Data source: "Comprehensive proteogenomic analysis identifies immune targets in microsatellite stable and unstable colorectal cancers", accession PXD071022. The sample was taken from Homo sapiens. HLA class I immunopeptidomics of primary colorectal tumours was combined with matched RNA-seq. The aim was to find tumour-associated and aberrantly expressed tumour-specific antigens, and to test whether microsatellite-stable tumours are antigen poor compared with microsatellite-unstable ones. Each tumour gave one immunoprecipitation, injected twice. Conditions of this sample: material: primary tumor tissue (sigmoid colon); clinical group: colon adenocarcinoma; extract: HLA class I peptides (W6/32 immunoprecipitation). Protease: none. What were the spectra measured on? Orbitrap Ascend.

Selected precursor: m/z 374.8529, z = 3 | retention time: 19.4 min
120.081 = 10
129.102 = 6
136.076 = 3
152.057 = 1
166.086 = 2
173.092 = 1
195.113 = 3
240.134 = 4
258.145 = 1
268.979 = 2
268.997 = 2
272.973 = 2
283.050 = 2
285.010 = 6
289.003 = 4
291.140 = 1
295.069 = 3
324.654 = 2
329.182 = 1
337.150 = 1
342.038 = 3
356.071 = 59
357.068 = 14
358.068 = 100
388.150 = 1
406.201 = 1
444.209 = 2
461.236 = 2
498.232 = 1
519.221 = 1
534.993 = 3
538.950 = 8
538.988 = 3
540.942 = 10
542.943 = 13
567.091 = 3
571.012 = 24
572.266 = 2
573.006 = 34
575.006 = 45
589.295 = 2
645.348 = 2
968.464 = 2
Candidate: KEADQKEQF (90%)
Elemental formula: C48H75N13O18; Calculated monoisotopic mass: 1121.5353 Da; Precursor error: +1.4 ppm; Matched intensity: 6%; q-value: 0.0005; Protein: Fructose-2,6-bisphosphatase TIGAR (TIGAR, Q9NQ88); Location: 145-153; Organism: Homo sapiens; Order not fixed by the main ion series: K1-E2, K6-Q8
Ion assignments: imm(F) 120.081, y1 166.086, b2-H2O 240.134, b2 258.145, b3 329.182, b7-H2O^2+ 406.201, b4 444.209, b5 572.266